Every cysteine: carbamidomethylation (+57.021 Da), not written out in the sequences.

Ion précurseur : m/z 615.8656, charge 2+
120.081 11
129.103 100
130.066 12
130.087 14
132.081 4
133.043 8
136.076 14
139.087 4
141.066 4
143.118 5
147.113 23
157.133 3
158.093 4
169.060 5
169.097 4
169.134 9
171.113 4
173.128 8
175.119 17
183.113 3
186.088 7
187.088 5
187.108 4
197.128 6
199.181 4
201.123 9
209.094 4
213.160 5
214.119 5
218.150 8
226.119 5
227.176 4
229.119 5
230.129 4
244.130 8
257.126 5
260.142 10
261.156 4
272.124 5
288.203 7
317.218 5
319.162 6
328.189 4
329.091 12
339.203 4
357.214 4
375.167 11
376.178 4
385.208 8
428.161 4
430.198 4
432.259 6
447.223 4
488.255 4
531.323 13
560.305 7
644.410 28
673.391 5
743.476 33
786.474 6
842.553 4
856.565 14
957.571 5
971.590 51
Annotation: 971.590 is y9; 743.476 is y7; 644.410 is y6; 175.119 is y1; 531.323 is y5; 260.142 is b2; 432.259 is y4; 158.093 is y1-NH3; 842.553 is y8; 328.189 is EVV internal; 357.214 is KEV internal; 488.255 is b4; 339.203 is KEV-H2O internal
Peptide: MKEVVIVSAVR [99%]
Mods: none
Chemical formula: C54H99N15O15S
Theoretical neutral mass: 1229.7166 Da
Explained intensity: 30%
Cleavages seen: 7 of 10
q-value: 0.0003
Residues whose order the peaks leave open: M1-K2, S8-V10

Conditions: Proteolytic enzyme: trypsin. Fragmentation by HCD; spectra measured on Q Exactive.